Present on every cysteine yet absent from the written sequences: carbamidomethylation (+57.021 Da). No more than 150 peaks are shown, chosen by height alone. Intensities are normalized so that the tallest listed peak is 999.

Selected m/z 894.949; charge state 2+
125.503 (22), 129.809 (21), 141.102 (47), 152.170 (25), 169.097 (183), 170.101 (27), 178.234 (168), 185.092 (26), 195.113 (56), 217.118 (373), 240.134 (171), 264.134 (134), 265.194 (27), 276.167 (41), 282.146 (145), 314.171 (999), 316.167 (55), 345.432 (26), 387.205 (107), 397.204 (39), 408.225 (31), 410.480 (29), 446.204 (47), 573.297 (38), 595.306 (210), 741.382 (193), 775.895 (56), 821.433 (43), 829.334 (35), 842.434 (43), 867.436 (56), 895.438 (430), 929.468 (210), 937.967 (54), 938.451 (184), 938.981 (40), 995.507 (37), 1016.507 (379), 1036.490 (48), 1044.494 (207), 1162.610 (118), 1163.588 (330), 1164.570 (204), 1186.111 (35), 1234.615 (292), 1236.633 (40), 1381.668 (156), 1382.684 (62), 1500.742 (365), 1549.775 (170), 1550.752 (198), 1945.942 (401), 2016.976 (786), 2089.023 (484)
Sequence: PAAPAFAFSSTPAPAETR
Estimated confidence: very high
Protein's organism: Trichoplusia ni | Order not shown by the fragments: P1-A2, P4-A5, P12-A13, P14-E16, T17-R18
Fragment assignments: 276.167 y2, 573.297 y5, 741.382 y7, 842.434 y8, 929.468 y9, 1016.507 y10, 1163.588 y11, 1234.615 y12, 1381.668 y13, 1549.775 y15, 169.097 b2, 240.134 b3, 408.225 b5, 387.205 y3-18, 141.102 a2, 316.167 int PAF, 170.101 b2 13C

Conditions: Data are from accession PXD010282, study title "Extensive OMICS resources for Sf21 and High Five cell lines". Species listed for the study: Spodoptera frugiperda and Trichoplusia ni. Recorded for this sample: strain: High Five; material: cells; extract: tryptic peptides, high pH reversed-phase prefractionated; method: MaxQuant Andromeda peak list, HCD FTMS. Proteolytic enzyme: trypsin. Fragment peaks have been charge-reduced to 1+ wherever their charge could be determined.